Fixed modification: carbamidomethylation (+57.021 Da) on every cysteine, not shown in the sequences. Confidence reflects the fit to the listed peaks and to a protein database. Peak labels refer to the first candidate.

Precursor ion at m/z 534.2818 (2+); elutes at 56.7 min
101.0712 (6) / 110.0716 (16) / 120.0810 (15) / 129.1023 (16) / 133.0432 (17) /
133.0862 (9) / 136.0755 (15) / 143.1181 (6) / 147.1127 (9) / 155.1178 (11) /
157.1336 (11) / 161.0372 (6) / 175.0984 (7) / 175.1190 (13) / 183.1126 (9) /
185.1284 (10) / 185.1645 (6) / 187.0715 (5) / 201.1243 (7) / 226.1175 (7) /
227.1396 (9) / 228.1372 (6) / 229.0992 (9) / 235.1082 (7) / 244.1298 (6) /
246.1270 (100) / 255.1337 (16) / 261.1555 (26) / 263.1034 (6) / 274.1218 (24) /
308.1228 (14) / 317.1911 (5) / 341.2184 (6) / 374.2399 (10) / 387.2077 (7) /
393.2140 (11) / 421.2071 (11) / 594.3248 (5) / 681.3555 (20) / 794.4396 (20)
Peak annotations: y1-H2O 129.1023, a1 133.0432, imm Y 136.0755, y1 147.1127, int LS-H2O 183.1126, int LS 201.1243, y2-NH3 244.1298, a2 246.1270, y2 261.1555, b2 274.1218, int SGY 308.1228, y3 374.2399, b3 387.2077, int LSGY 421.2071, y5 594.3248, y6 681.3555, y7 794.4396
Best candidate: CLLSGYINK (confidence 0.99)
Formula: C47H78N12O14S
Share of listed intensity explained: 61%
Backbone bonds with an ion: 6 of 8
Precursor neutral mass: 1066.549 Da

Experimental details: The protein sample was treated with trypsin for digestion. Which instrument and fragmentation? Q Exactive HF and HCD.